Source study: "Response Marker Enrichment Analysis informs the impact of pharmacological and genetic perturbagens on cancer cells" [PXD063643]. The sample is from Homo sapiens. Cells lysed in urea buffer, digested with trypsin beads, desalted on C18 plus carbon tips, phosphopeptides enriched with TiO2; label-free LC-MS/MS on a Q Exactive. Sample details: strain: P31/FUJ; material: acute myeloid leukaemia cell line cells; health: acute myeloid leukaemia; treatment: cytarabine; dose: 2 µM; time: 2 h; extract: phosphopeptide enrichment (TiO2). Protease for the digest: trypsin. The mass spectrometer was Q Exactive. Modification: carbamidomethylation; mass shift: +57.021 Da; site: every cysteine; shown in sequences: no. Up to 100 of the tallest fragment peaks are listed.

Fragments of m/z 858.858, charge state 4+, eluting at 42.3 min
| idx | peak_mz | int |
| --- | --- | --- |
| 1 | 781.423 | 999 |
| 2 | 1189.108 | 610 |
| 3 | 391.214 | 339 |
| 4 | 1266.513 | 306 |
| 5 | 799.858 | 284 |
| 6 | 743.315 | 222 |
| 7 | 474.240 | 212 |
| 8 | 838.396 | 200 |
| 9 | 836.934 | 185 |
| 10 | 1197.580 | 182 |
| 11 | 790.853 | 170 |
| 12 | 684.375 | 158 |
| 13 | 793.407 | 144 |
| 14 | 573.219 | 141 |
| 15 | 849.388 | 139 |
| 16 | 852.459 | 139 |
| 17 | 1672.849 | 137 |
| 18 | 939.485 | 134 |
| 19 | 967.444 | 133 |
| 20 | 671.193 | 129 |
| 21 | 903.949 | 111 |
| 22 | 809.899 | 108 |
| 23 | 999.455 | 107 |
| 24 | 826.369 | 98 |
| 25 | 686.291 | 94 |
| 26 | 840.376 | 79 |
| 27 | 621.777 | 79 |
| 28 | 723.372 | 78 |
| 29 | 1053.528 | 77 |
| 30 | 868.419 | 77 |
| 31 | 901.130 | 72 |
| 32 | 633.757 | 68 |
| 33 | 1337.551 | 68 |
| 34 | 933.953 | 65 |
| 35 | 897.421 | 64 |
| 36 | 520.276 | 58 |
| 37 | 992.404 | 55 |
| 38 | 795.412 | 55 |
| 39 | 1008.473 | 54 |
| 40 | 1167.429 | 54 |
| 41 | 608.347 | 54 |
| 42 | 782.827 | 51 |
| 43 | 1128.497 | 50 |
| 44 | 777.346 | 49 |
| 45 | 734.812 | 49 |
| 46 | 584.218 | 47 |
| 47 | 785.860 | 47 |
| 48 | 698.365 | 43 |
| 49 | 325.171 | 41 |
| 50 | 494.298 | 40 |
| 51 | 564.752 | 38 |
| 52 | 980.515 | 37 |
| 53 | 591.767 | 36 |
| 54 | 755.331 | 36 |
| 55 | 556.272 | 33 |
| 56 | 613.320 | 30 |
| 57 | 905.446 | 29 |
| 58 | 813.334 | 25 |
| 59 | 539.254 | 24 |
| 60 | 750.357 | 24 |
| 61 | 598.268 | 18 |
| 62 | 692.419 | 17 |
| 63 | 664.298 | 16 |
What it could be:
1. SKEGHSLEMENENLVENGADS[+79.9663]DEDDNSFLK (prob. 99%)
Calculated monoisotopic mass: 3431.3984 Da | Bonds covered: 14 of 29 | Species: Homo sapiens | Measured neutral mass: 3431.403 Da
Peak annotations:
y4 494.298
b5 539.254
b10(2+) 564.752
y5 608.347
b11(2+) 621.777
y11-98(2+) 633.757
b12(2+) 686.291
y6 723.372
b13-17(2+) 734.812
b13(2+) 743.315
b14-18(2+) 790.853
b14(2+) 799.858
y7 838.396
b15-18(2+) 840.376
b15(2+) 849.388
b8 868.419
y8 967.444
b9 999.455
b10 1128.497
y11-98 1266.513
y12-98 1337.551